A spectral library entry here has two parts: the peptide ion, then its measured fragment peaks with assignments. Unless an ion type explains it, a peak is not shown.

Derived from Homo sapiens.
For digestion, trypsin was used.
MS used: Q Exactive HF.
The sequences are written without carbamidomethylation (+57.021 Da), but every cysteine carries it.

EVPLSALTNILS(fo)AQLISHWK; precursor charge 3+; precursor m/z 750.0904
201.125	100	a2
229.119	12	b2
298.177	29	a3
333.195	25	y2
369.215	24	internal PLSA
397.246	10	internal VPLS
470.255	23	y3
482.300	23	internal PLSAL
557.286	39	y4
670.368	33	y5
783.457	18	y6
894.488	13	y7-NH3
911.519	10	y7
982.546	19	y8
1079.561	13	y9-H2O
1097.583	59	y9
1210.663	61	y10
1323.752	12	y11
1437.789	14	y12
1438.786	21	y12 iso1
1538.839	13	y13
1539.837	15	y13 iso1
Confidence in the match: 0.90